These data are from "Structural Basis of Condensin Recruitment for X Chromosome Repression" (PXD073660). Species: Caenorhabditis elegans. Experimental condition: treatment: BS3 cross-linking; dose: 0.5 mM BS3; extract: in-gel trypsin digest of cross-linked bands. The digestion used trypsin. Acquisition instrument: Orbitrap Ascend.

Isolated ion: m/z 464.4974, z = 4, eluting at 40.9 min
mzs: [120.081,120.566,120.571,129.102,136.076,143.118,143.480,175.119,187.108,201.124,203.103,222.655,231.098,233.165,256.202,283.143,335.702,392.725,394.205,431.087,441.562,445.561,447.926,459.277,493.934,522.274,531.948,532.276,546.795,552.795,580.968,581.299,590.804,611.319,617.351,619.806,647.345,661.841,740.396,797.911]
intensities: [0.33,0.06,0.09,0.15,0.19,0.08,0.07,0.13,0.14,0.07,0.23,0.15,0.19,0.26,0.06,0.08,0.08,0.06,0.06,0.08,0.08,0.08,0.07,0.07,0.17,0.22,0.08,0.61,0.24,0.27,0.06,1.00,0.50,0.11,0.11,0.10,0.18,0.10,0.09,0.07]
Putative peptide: LFDK[Carboxymethyl]IHC[Carbamidomethyl]VNPEIRR
Assignment confidence: more likely than not
Not ruled out: none
Neutral mass: 1853.960 Da
Fragment matches: y1 = 175.119, y3²⁺ = 222.655, y5²⁺ = 335.702, y6²⁺ = 392.725, y8²⁺ = 522.274, y9²⁺ = 590.804, y9³⁺ = 394.205, y10²⁺ = 647.345, y11²⁺ = 740.396, y11³⁺ = 493.934, y12²⁺ = 797.911, y12³⁺ = 532.276, y13³⁺ = 581.299, a2 = 233.165, immonium F = 120.081